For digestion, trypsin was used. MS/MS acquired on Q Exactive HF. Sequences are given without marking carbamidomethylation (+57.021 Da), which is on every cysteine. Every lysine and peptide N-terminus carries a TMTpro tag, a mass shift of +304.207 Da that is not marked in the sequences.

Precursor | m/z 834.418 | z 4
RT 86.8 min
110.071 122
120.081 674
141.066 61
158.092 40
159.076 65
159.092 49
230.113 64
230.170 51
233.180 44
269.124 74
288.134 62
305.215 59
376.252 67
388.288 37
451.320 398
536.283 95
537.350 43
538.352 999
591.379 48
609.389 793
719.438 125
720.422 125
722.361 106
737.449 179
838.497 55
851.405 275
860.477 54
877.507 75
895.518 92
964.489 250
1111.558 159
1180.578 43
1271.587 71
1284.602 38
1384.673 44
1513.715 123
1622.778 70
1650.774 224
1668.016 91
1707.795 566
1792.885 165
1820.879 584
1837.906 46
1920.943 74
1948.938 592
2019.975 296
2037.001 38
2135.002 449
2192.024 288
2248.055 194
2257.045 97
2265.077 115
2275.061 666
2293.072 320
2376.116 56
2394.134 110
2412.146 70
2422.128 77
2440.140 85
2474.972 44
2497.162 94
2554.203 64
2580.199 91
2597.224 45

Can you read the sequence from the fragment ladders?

Precursor: m/z 834.418; charge: 4+; neutral mass: 3333.643 Da.

y series, C-terminal residue first, counted from water plus a proton (19.018):
y1 451.320: +432.302 = K(+304.21)
y2 538.352: +87.032 = S
y3 609.389: +71.037 = A
y4 737.449: +128.060 = Q
y5 838.497: +101.048 = T
y6 895.518: +57.021 = G
From: last y ion; to: whole peptide (MH+); difference: 2439.13 = a gap (residues unknown)

Here is the b series, read from the N-terminus and starting from a proton (1.007):
b1 376.252: +375.245 = A with the terminal +304.21
b2 536.283: +160.031 = C(+57.02)
b3 722.361: +186.078 = W
b4 851.405: +129.044 = E
b5 964.489: +113.084 = L/I
b6 1111.558: +147.069 = F
b7 1271.587: +160.029 = C(+57.02)
b8 1384.673: +113.086 = L/I
b9 1513.715: +129.042 = E
b10 1650.774: +137.059 = H
b11 1707.795: +57.021 = G
b12 1820.879: +113.084 = L/I
b13 1948.938: +128.059 = Q
b14 2019.975: +71.037 = A
b15 2135.002: +115.027 = D
b16 2192.024: +57.022 = G
b17 2293.072: +101.048 = T
b18 2440.140: +147.068 = F
b19 2497.162: +57.022 = G

Match = ACWELFCLEHGIQADGTFGTQASK, mass (calc.) = 3333.641 Da. Telling L from I takes more than these masses.

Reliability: high, 99%
Fragment ions: 110.071 = immonium H; 120.081 = immonium F; 141.066 = int GT-H2O; 159.076 = int GT; 159.092 = immonium W; 230.113 = int TQ; 305.215 = cleaved tag; 376.252 = b_1; 451.320 = y_1; 536.283 = b_2; 538.352 = y_2; 591.379 = y_3-H2O; 609.389 = y_3; 719.438 = y_4-H2O; 720.422 = y_4-NH3; 722.361 = b_3; 737.449 = y_4; 838.497 = y_5; 851.405 = b_4; 877.507 = y_6-H2O; 895.518 = y_6; 964.489 = b_5; 1111.558 = b_6; 1271.587 = b_7; 1384.673 = b_8; 1513.715 = b_9; 1622.778 = a_10; 1650.774 = b_10; 1707.795 = b_11; 1792.885 = a_12; 1820.879 = b_12; 1920.943 = a_13; 1948.938 = b_13; 2019.975 = b_14; 2135.002 = b_15; 2192.024 = b_16; 2265.077 = a_17; 2275.061 = b_17-H2O; 2293.072 = b_17; 2412.146 = a_18; 2422.128 = b_18-H2O; 2440.140 = b_18; 2497.162 = b_19; 2580.199 = b_20-H2O